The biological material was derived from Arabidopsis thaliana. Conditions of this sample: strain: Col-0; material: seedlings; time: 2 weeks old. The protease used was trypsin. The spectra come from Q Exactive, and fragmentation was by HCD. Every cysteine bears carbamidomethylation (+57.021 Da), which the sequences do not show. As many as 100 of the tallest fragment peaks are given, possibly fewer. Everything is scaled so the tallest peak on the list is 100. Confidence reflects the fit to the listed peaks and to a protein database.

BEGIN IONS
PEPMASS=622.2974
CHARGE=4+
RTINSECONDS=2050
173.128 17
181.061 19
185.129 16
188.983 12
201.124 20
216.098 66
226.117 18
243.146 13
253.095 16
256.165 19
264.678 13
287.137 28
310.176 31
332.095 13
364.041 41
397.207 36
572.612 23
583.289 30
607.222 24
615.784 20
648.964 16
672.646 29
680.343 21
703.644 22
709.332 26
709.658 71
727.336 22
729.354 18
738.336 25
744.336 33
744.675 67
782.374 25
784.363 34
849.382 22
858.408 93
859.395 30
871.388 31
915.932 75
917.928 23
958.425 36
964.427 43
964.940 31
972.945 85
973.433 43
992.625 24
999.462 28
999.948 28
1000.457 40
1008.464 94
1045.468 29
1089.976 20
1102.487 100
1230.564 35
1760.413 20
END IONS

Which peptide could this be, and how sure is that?
AALSQANN[Deamidated]GWNKKGSSSGGSWSYK
Assignment confidence: 0.95

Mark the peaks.
y2 +YK 310.176, y3 +S 397.207, y4 +W 583.289, y6 +GS 727.336, y7 +G 784.363, y8 +S 871.388, y9 +S 958.425, y10 +S 1045.468, y11 +G 1102.487, y12 +K 1230.564, y12^2 615.784, y16^2 858.408, y16^3 572.612, y17^2 +N[Deamidated] 915.932, y18^2 +N 972.945, y18^3 648.964, y19^2 +A 1008.464, y19^3 672.646, y21^3 +SQ 744.336, b3 +AAL 256.165, y6-18 709.332, y18-17^2 964.427, y19-18^2 999.462, y19-17^2 999.948, int. LS-28 173.128, int. AL 185.129, int. LS 201.124, int. SQ 216.098, int. NK 243.146, int. SQA 287.137, y21^3 13C 744.675, y19-17^2 13C 1000.457

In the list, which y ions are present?
y2, y3, y4, y6, y7, y8, y9, y10, y11, y12, y16, y17, y18, y19 and y21.

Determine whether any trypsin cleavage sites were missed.
2, C-terminal to K12 and K13.

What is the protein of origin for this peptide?
Coilin (COIL, Q8RWK8), residues 565 to 588.